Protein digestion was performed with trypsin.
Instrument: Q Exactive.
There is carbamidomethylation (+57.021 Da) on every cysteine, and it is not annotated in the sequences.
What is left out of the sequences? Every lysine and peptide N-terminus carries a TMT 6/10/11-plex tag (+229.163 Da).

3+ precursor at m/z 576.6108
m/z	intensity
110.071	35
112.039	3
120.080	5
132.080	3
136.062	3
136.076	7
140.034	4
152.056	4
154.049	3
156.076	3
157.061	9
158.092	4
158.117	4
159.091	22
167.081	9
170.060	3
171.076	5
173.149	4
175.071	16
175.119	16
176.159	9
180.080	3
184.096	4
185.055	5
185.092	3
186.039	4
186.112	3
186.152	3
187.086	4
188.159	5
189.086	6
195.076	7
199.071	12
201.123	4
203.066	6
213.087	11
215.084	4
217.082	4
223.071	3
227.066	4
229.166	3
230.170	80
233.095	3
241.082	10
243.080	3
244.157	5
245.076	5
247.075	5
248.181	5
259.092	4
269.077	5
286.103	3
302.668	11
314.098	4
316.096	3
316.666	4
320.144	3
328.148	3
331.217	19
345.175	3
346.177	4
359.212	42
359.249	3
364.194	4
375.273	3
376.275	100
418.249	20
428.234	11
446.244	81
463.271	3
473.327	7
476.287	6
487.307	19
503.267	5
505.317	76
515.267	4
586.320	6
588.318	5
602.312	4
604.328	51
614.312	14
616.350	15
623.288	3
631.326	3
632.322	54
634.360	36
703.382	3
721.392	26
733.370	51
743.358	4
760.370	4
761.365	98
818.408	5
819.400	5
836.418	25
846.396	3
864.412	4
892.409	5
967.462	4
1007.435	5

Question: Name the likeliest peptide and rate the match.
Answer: ESWEMN(+0.98)SEEK, 99%

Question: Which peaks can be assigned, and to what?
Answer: 376.275 y(1), 761.365 b(4), 446.244 b(2), 230.170 tag ion, 505.317 y(2), 632.322 b(3), 733.370 a(4), 604.328 a(3), 359.212 b(1), 634.360 y(3), 721.392 y(4), 836.418 y(5), 159.091 immonium W, 418.249 a(2), 331.217 a(1), 487.307 y(2)-H2O, 175.071 int. N(+0.98)S-CO, 616.350 y(3)-H2O, 614.312 b(3)-H2O, 199.071 int. SE-H2O, 428.234 b(2)-H2O, 241.082 int. EE-H2O, 203.066 int. N(+0.98)S, 189.086 int. SE-CO, 247.075 int. MN(+0.98), 892.409 b(5), 185.055 int. N(+0.98)S-H2O, 1007.435 b(6), 244.157 y(2)-H2O(2+), 819.400 y(5)-NH3, 818.408 y(5)-H2O, 967.462 y(6), 743.358 b(4)-H2O, 259.092 int. EE, 217.082 int. SE, 864.412 precursor(2+), 359.249 y(1)-NH3, 703.382 y(4)-H2O

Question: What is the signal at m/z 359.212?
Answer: At m/z 359.212: b(1), corresponding to the first residue (E), charge 1+.

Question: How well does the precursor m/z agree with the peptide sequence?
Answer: Theoretical m/z = 576.6115, thus error = -1.2 ppm.

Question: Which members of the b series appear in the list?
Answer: b1, b2, b3, b4, b5 and b6.

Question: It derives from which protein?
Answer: Peptidyl-prolyl cis-trans isomerase FKBP4 (FKBP4, Q02790), residues 257 to 266.